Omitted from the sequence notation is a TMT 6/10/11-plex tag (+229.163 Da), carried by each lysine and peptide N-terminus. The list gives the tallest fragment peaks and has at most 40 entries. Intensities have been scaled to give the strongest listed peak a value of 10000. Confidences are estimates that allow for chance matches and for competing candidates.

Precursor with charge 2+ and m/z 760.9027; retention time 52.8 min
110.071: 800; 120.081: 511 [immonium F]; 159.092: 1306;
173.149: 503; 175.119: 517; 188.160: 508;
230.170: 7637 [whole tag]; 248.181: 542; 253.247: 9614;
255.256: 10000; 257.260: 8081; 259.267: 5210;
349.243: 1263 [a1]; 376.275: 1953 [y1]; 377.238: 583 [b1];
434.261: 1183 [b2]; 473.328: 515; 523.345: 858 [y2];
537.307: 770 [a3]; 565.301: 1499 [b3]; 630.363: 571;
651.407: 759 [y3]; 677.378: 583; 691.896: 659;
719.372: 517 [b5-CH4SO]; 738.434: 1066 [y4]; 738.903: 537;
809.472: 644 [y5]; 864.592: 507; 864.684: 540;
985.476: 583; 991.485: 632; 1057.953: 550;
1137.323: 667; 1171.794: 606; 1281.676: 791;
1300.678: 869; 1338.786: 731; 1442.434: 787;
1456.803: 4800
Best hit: FGMM(ox)ASQFK (confident)
Modifications: oxidation on M4 | Elemental formula: C63[13C]8H111N13[15N]2O17S2 | Theoretical neutral mass: 1519.7933 Da | Error: -1.6 ppm | Backbone bonds with an ion: 8 of 8 | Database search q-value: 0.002 | Organism: Pisum sativum

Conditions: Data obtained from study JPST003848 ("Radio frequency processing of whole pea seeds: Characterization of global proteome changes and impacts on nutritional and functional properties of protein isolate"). The biological material was derived from Lathyrus oleraceus subsp. oleraceus. The sample: material: seed protein isolate. The proteins underwent trypsin digestion. Acquired on Q Exactive.